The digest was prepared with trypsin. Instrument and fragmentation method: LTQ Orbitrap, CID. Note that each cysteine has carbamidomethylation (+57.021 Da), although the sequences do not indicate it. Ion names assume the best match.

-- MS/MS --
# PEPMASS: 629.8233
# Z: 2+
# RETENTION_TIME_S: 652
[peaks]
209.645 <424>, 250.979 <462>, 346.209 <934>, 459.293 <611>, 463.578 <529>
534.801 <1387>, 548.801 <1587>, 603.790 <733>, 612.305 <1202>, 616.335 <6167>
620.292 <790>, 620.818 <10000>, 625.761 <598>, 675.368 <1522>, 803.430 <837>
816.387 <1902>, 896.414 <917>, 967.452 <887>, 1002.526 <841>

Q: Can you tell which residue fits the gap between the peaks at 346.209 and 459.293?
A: The step is 113.084; leucine or isoleucine (L/I) has residue mass 113.084 and matches it.

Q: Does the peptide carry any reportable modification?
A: No, there is none to report.

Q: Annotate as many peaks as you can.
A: 346.209 (y3), 459.293 (y4), 675.368 (y6), 803.430 (y7), 1002.526 (y9), 896.414 (b8-NH3), 967.452 (b9-NH3), 620.818 (precursor-H2O²⁺)

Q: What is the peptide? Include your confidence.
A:
* QQAQQTDIAQK: 99%

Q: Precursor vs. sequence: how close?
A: The computed m/z is 629.8229; the error is therefore +0.6 ppm.

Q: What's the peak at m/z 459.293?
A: That's y4 at m/z 459.293, in other words the last 4 residues (IAQK), charge 1+.

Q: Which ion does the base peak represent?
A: What appears at m/z 620.818 is precursor-H2O²⁺, namely the whole peptide after loss of water.